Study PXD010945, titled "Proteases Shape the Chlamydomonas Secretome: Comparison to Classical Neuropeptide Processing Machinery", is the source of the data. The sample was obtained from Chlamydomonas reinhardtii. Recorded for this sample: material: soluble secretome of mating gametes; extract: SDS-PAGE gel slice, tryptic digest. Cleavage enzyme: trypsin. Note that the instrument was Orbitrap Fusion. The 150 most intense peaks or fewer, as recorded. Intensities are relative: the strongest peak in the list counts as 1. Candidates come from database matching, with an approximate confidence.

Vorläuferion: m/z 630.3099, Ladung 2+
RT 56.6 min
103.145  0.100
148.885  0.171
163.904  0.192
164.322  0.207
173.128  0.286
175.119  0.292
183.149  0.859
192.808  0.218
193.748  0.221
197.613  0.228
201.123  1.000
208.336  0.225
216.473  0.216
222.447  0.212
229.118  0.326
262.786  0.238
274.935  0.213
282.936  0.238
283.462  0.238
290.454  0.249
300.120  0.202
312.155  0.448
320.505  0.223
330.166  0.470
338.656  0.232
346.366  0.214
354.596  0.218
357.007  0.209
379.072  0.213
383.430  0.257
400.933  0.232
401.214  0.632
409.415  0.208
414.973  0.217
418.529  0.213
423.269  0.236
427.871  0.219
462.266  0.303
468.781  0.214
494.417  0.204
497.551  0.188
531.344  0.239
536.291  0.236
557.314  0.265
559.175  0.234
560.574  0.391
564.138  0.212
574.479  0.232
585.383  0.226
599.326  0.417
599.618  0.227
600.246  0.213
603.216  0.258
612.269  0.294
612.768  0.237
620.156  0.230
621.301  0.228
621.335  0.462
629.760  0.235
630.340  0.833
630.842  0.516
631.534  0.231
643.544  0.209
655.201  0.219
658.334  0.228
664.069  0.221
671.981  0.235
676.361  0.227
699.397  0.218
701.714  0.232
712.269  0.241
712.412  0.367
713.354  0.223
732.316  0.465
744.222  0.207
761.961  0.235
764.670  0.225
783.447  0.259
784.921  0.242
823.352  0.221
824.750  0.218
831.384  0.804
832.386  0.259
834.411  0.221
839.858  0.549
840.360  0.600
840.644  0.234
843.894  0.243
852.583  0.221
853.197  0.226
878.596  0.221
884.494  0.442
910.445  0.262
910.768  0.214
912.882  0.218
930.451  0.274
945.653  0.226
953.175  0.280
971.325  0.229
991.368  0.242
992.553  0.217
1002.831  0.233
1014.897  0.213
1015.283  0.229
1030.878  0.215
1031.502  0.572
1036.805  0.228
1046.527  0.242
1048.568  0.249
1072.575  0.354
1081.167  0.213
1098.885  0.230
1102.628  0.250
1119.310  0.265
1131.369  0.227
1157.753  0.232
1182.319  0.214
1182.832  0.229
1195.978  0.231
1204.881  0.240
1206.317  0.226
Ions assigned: 175.119 [y1] | 401.214 [y3] | 732.316 [y6] | 831.384 [y7] | 930.451 [y8] | 1031.502 [y9] | 229.118 [b2] | 330.166 [b3] | 312.155 [b3-H2O] | 201.123 [a2] | 621.301 [p-H2O++] | 832.386 [y7 isotope]
ID: DITVVDTDPER
Estimated probability: 99%
Chemical formula: C52H86N14O22
Precursor error: +0.9 ppm
Matched intensity: 17%
Bonds covered: 6 of 10
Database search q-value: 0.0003
Precursor neutral mass: 1258.605 Da
Residues the ladder does not order: D1-I2, D6-D8, P9-E10